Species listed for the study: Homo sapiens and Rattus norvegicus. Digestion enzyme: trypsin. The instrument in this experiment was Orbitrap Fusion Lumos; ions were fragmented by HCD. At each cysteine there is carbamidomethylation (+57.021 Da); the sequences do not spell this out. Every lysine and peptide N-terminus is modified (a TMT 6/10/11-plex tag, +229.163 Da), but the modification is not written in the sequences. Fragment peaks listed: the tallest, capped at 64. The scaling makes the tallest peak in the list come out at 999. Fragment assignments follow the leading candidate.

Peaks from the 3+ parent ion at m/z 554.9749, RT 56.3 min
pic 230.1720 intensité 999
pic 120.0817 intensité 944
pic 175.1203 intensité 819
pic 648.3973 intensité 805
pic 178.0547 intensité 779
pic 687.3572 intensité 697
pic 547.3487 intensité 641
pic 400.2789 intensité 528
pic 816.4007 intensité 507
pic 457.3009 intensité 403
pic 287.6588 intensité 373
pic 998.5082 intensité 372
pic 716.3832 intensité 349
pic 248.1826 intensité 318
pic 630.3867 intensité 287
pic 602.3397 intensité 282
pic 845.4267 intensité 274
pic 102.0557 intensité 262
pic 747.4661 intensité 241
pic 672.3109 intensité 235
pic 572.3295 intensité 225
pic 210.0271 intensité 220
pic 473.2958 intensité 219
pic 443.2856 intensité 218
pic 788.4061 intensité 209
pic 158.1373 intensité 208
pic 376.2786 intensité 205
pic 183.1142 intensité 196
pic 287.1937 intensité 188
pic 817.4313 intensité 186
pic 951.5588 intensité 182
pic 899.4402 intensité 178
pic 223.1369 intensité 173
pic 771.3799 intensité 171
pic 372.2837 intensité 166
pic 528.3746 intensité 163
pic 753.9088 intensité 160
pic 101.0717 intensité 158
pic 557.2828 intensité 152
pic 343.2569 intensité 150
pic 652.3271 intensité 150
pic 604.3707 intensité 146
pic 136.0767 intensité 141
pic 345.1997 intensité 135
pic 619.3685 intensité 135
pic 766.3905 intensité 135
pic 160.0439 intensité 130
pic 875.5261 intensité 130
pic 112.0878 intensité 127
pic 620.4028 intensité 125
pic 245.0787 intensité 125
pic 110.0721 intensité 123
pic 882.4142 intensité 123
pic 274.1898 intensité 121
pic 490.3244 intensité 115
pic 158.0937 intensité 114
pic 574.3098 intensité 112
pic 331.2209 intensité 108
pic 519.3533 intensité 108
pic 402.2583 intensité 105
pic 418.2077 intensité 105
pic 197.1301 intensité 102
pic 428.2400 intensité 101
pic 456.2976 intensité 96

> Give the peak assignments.
175.12 [y1+ +R] | 331.22 [y2+ +R] | 223.14 [y3++ +N] | 574.31 [y4+ +E] | 287.66 [y4++] | 788.41 [y6+ +VD] | 287.19 [b1+ +G] | 400.28 [b2+ +I] | 547.35 [b3+ +F] | 648.40 [b4+ +T] | 747.47 [b5+ +V] | 875.53 [b6+ +Q] | 158.09 [y1-NH3+] | 428.24 [y3-NH3+] | 557.28 [y4-NH3+] | 672.31 [y5-NH3+] | 771.38 [y6-NH3+] | 899.44 [y7-NH3+] | 998.51 [y8-NH3+] | 630.39 [b4-H2O+] | 372.28 [a2+] | 519.35 [a3+] | 620.40 [a4+] | 245.08 [int. DE] | 101.07 [Imm-Q] | 102.06 [Imm-E] | 112.09 [Imm-R-NH3] | 120.08 [Imm-F] | 230.17 [whole tag]

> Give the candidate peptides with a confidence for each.
GIFTVQVDENRR (0.99)

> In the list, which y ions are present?
y1, y2, y3, y4 and y6.

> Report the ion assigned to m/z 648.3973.
m/z 648.3973 is assigned as b4+, that is, the first 4 residues (GIFT), charge 1+.

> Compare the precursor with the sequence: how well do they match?
-1.4 ppm, based on a calculated m/z of 554.9757.